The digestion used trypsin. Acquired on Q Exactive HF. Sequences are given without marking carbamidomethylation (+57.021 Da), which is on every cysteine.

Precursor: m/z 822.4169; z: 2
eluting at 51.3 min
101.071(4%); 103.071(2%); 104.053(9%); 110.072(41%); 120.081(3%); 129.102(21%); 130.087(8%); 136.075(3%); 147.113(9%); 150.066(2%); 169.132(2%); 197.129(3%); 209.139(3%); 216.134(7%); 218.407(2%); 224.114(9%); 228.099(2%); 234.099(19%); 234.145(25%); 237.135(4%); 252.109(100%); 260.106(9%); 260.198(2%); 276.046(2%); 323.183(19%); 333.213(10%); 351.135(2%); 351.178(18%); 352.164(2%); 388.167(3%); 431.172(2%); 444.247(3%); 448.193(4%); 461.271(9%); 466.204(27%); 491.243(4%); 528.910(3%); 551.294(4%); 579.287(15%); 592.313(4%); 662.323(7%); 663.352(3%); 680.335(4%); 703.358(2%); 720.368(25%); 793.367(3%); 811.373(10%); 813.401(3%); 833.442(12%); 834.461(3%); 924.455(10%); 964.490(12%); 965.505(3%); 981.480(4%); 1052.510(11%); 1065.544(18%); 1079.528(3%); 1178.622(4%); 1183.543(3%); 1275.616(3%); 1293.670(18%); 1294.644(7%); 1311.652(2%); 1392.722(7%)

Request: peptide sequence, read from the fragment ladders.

Neutral mass 1642.819 Da (precursor m/z 822.4169, 2+).

Here is the y series, read from the C-terminus and starting from water plus a proton (19.018):
y1 147.113: +128.095 = K
y2 234.145: +87.032 = S
y3 333.213: +99.068 = V
y4 461.271: +128.058 = Q
y5 592.313: +131.042 = M
y6 663.352: +71.039 = A
y7 720.368: +57.016 = G
y8 833.442: +113.074 = L/I
y9 964.490: +131.048 = M
y10 1065.544: +101.054 = T
y11 1178.622: +113.078 = L/I
y13 1392.722: +214.100 = a gap (could be D + V, in either order)
From the final y ion to the full peptide (MH+): 251.10 = a gap (could be H + N, in either order)

b-ion ladder, read starting at the N-terminus, from a single proton (1.007):
b? 252.109: +251.102 = a gap (could be H + N, in either order)
b? 351.178: +99.069 = V
b? 466.204: +115.026 = D
b? 579.287: +113.083 = L/I
b? 680.335: +101.048 = T
b? 811.373: +131.038 = M
b? 924.455: +113.082 = L/I
b? 981.480: +57.025 = G
b? 1052.510: +71.030 = A
b? 1183.543: +131.033 = M

From these steps alone: (251.102 Da)VDLTMLGAMQVSK. Any L could be I.

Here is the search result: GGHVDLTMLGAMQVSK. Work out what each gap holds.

251.102 Da is GGH, whose residues add up to 251.102.
Calculated mass 1642.817 Da; observed 1642.819 Da.

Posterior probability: 99%
Assignments:
m/z 252.109: b(3)
m/z 110.072: imm. H
m/z 466.204: b(5)
m/z 234.145: y(2)
m/z 720.368: y(7)
m/z 129.102: y(1)-H2O
m/z 323.183: a(4)
m/z 234.099: b(3)-H2O
m/z 1293.670: y(12)
m/z 1065.544: y(10)
m/z 351.178: b(4)
m/z 579.287: b(6)
m/z 833.442: y(8)
m/z 964.490: y(9)
m/z 1052.510: b(11)
m/z 811.373: b(8)
m/z 333.213: y(3)
m/z 924.455: b(9)
m/z 461.271: y(4)
m/z 224.114: a(3)
m/z 104.053: imm. M
m/z 147.113: y(1)
m/z 260.106: int(MQ)
m/z 130.087: y(1)-NH3
m/z 216.134: y(2)-H2O
m/z 1392.722: y(13)
m/z 662.323: b(7)-H2O
m/z 592.313: y(5)
m/z 981.480: b(10)
m/z 491.243: b(10)²⁺
m/z 448.193: b(5)-H2O
m/z 237.135: int(HV)
m/z 680.335: b(7)
m/z 1178.622: y(11)
m/z 551.294: a(6)
m/z 101.071: imm. Q
m/z 209.139: int(HV-CO)
m/z 793.367: b(8)-H2O
m/z 813.401: p-H2O²⁺
m/z 663.352: y(6)
m/z 1183.543: b(12)
m/z 444.247: y(4)-NH3
m/z 388.167: int(GAMQ)